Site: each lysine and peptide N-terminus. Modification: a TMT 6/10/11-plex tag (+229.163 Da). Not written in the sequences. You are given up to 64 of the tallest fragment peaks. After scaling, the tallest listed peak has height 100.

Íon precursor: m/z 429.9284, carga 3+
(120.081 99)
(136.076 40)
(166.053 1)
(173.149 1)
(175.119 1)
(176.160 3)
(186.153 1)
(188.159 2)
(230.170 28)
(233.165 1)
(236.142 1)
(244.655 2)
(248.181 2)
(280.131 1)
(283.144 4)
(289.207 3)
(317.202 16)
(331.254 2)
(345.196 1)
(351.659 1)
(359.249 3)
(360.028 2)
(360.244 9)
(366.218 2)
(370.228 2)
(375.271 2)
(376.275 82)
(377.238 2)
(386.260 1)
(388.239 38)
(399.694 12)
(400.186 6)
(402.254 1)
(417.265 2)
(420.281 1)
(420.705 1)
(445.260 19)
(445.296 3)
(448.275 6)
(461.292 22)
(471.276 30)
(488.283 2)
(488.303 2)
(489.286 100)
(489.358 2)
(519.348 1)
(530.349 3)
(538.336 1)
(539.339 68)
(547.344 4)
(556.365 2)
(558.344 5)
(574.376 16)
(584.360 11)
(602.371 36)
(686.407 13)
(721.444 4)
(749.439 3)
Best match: SATLFYK, probability 0.99
Mods: only the fixed ones; Formula: C56[13C]8H100N10[15N]2O15; Theoretical neutral mass: 1286.7640 Da; Matched intensity: 85%; Cleavages seen: 6 of 6; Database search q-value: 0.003; Order not shown by the fragments: none
Peaks accounted for:
(120.081 99) (F immonium)
(136.076 40) (Y immonium)
(166.053 1) (unassigned)
(173.149 1) (unassigned)
(175.119 1) (unassigned)
(176.160 3) (unassigned)
(186.153 1) (unassigned)
(188.159 2) (unassigned)
(230.170 28) (intact tag)
(233.165 1) (unassigned)
(236.142 1) (unassigned)
(244.655 2) (unassigned)
(248.181 2) (unassigned)
(280.131 1) (unassigned)
(283.144 4) (unassigned)
(289.207 3) (a1)
(317.202 16) (b1)
(331.254 2) (unassigned)
(345.196 1) (unassigned)
(351.659 1) (unassigned)
(359.249 3) (y1-17)
(360.028 2) (unassigned)
(360.244 9) (a2)
(366.218 2) (unassigned)
(370.228 2) (b2-18)
(375.271 2) (unassigned)
(376.275 82) (y1)
(377.238 2) (unassigned)
(386.260 1) (unassigned)
(388.239 38) (b2)
(399.694 12) (unassigned)
(400.186 6) (unassigned)
(402.254 1) (unassigned)
(417.265 2) (unassigned)
(420.281 1) (unassigned)
(420.705 1) (unassigned)
(445.260 19) (unassigned)
(445.296 3) (unassigned)
(448.275 6) (unassigned)
(461.292 22) (a3)
(471.276 30) (b3-18)
(488.283 2) (unassigned)
(488.303 2) (unassigned)
(489.286 100) (b3)
(489.358 2) (unassigned)
(519.348 1) (unassigned)
(530.349 3) (unassigned)
(538.336 1) (unassigned)
(539.339 68) (y2)
(547.344 4) (unassigned)
(556.365 2) (unassigned)
(558.344 5) (unassigned)
(574.376 16) (a4)
(584.360 11) (b4-18)
(602.371 36) (b4)
(686.407 13) (y3)
(721.444 4) (a5)
(749.439 3) (b5)

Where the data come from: Taxon: Drosophila melanogaster. enzyme=trypsin. The instrument was Orbitrap Fusion, and the fragmentation method was HCD.